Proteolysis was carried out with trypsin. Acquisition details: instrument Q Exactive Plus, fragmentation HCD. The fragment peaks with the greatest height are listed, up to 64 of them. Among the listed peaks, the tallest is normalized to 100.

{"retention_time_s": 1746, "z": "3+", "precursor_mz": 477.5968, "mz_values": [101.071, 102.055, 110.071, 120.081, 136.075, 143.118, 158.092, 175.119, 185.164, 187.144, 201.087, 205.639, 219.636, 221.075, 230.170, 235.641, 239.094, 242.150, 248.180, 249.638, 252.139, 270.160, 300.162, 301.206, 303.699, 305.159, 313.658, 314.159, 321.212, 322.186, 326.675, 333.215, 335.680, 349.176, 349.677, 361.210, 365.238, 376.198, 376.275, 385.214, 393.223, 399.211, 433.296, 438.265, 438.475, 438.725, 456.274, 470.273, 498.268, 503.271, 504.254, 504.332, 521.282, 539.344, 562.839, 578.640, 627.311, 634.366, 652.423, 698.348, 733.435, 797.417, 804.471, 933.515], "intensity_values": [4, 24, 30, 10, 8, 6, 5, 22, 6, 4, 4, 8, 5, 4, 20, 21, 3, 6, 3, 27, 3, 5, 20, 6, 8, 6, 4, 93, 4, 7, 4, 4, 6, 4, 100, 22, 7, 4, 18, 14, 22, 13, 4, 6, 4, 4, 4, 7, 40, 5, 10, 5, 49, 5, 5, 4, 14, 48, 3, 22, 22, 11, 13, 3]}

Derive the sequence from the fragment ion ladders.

Precursor m/z 477.5968, charge 3+, neutral mass 1429.769 Da.

Reading from the C-terminal end, the y series starts at water plus a proton (19.018):
y1 175.119: +156.101 = R
y2 322.186: +147.067 = F
y3 393.223: +71.037 = A
y4 521.282: +128.059 = Q
y5 634.366: +113.084 = L/I
y6 733.435: +99.069 = V
y7 804.471: +71.036 = A
y8 933.515: +129.044 = E
MH+ minus the last y ion: 497.26 = a gap that could be H + M, after taking off the terminal +229.16

b series | from N-terminus | start H+ (1.007):
b1 361.210: +360.203 = M with the terminal +229.16
b2 498.268: +137.058 = H
b3 627.311: +129.043 = E
b4 698.348: +71.037 = A
b5 797.417: +99.069 = V

The spectrum is assigned to (tmt)-MHEAVIQAFR, calculated mass 1429.770 Da. These steps cannot tell L from I.

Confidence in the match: 0.99
Interpreted peaks: 101.071 (immonium Q), 102.055 (immonium E), 110.071 (immonium H), 120.081 (immonium F), 158.092 (y(1)-NH3), 175.119 (y(1)), 201.087 (int(EA)), 230.170 (intact tag), 242.150 (int(IQ)), 249.638 (b(2)²⁺), 305.159 (y(2)-NH3), 314.159 (b(3)²⁺), 322.186 (y(2)), 333.215 (a(1)), 349.677 (b(4)²⁺), 361.210 (b(1)), 376.198 (y(3)-NH3), 393.223 (y(3)), 399.211 (b(5)²⁺), 470.273 (a(2)), 498.268 (b(2)), 503.271 (y(4)-H2O), 504.254 (y(4)-NH3), 521.282 (y(4)), 627.311 (b(3)), 634.366 (y(5)), 698.348 (b(4)), 733.435 (y(6)), 797.417 (b(5)), 804.471 (y(7)), 933.515 (y(8))